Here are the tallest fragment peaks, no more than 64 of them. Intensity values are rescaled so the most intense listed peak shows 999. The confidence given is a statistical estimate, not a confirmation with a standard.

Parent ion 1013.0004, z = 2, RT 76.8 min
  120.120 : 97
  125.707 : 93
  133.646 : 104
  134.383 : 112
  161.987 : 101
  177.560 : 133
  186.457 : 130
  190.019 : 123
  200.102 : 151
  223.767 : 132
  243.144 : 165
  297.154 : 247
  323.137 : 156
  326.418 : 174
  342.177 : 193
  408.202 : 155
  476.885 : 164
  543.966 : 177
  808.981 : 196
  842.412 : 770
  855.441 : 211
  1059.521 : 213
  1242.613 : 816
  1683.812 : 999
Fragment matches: 855.44 is y(7), 1242.61 is y(11), 1683.81 is y(16), 842.41 is y(16)++, 342.18 is b(5), 200.10 is int. AAG, 297.15 is int. AGAP
ID: AAAGAPMGGVANTTTFAVFDR (tentative, 60%)

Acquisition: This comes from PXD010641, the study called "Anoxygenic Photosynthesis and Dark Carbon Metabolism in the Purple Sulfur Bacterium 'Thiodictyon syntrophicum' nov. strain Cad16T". The sample originates from Candidatus Thiodictyon syntrophicum str. Cad16. Recorded for this sample: strain: Cad16T; genome: GCA_002813775.1; material: cells from in situ dialysis bag culture; medium: autotrophic Pfennig's medium II; setting: Lake Cadagno chemocline, in situ. Digest: trypsin. Tandem mass spectra were obtained on Q Exactive by means of HCD fragmentation.